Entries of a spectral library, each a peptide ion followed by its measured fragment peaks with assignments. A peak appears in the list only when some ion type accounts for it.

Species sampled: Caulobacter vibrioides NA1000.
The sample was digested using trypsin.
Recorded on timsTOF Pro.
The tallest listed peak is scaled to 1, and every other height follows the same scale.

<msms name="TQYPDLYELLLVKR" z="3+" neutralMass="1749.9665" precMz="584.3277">
<mz_array>230.114 326.172 376.147 392.184 426.788 435.792 489.232 515.364 573.862 618.273 628.452 631.375 679.905 741.540 816.960 870.573 1010.447 1033.626 1521.868</mz_array>
<intensity_array>0.09 0.20 0.08 0.07 0.06 0.08 0.42 0.29 0.07 0.06 0.20 0.07 0.41 0.21 0.07 0.24 0.09 0.11 1.00</intensity_array>
<assignment>"b2" "int. PDL" "b3-NH3" "int. DLY" "y7-H2O²⁺" "y7²⁺" "int. YPDL" "y4" "y9²⁺" "int. PDLYE" "y5" "y10²⁺" "y11²⁺" "y6" "y13-NH3²⁺" "y7" "b8" "y8" "y12"</assignment>
</msms>
Estimated probability: 99%

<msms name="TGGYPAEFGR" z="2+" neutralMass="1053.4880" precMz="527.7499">
<mz_array>216.096 351.165 362.180 379.158 379.209 420.203 445.207 490.236 508.250 579.288 659.313 676.340 823.365 839.404 896.425 953.444</mz_array>
<intensity_array>0.03 0.16 0.02 0.04 0.05 0.02 0.01 0.02 0.07 0.12 0.02 1.00 0.01 0.03 0.06 0.03</intensity_array>
<assignment>"b3" "a4" "y3-NH3" "b4" "y3" "y7²⁺" "int. PAEF" "y4-H2O" "y4" "y5" "y6-NH3" "y6" "b8" "y7" "y8" "y9"</assignment>
</msms>
Estimated probability: 99%

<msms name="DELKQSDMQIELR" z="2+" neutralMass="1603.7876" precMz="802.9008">
<mz_array>217.081 245.076 288.202 417.248 486.257 530.333 596.303 614.315 624.323 680.869 701.341 789.424 904.451 991.491 1119.546 1247.641 1360.723 1604.795</mz_array>
<intensity_array>0.01 0.02 0.03 0.02 0.03 0.02 0.03 0.05 0.08 0.02 0.02 0.04 0.02 0.08 0.05 0.01 0.06 1.00</intensity_array>
<assignment>"a2" "b2" "y2" "y3" "b4" "y4" "b5-H2O" "b5" "y10²⁺" "y11²⁺" "b6" "y6" "y7" "y8" "y9" "y10" "y11" "precursor"</assignment>
</msms>
Estimated probability: 99%